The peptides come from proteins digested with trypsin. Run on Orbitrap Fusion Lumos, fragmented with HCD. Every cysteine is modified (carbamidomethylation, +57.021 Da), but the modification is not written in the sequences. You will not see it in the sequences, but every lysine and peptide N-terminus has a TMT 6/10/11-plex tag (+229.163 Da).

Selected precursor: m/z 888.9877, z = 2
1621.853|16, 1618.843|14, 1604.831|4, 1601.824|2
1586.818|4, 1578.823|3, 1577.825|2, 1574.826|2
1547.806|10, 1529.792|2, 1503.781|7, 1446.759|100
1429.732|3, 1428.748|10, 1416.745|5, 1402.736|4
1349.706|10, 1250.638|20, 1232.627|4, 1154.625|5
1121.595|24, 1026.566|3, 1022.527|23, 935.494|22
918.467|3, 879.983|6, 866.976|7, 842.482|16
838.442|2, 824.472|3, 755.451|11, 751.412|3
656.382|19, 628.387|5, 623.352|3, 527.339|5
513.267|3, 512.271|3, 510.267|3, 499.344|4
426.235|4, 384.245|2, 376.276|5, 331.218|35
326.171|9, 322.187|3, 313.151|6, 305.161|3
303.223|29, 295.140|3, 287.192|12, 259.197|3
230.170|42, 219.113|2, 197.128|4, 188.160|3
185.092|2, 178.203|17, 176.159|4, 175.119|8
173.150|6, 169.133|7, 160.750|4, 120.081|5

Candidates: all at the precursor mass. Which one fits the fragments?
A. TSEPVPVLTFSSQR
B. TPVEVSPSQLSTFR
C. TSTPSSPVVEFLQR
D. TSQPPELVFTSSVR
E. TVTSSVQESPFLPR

B.

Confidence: 99%
Fragment ions: {"120.081": "F immonium", "169.133": "PV-CO internal", "175.119": "y_1", "185.092": "SP internal", "197.128": "PV internal", "230.170": "whole tag", "295.140": "PSQ-H2O internal", "303.223": "a_1", "305.161": "y_2-NH3", "313.151": "PSQ internal", "322.187": "y_2", "326.171": "PVE internal", "331.218": "b_1", "426.235": "PSQL internal", "499.344": "a_3", "510.267": "y_4", "512.271": "PVEVS internal", "513.267": "PSQLS internal", "527.339": "b_3", "623.352": "y_5", "628.387": "a_4", "656.382": "b_4", "751.412": "y_6", "755.451": "b_5", "824.472": "b_6-H2O", "838.442": "y_7", "842.482": "b_6", "879.983": "precursor-H2O(2+)", "918.467": "y_8-NH3", "935.494": "y_8", "1022.527": "y_9", "1026.566": "b_8", "1121.595": "y_10", "1154.625": "b_9", "1232.627": "y_11-H2O", "1250.638": "y_11", "1349.706": "y_12", "1428.748": "y_13-H2O", "1429.732": "y_13-NH3", "1446.759": "y_13"}